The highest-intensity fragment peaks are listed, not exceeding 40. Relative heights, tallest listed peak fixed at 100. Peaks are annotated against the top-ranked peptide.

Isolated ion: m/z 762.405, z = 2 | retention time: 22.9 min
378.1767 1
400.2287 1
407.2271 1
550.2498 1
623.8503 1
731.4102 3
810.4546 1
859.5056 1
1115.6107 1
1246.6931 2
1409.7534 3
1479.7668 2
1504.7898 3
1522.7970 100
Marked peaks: y4+ 400.2287, y8-NH3+ 810.4546, b3-H2O+ 378.1767
Possible identities:
  FTFAETTGLRPGAR	toss-up, 60%
Measured neutral mass: 1522.795 Da

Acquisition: The analysed material came from Mus musculus. Recorded for this sample: material: bone marrow myeloma cells; treatment: immunoprecipitation with anti-YBX1 antibody; extract: YBX1 immunoprecipitate, in-gel trypsin digest. For digestion, trypsin was used. MS/MS on Q Exactive HF, fragmentation by CID.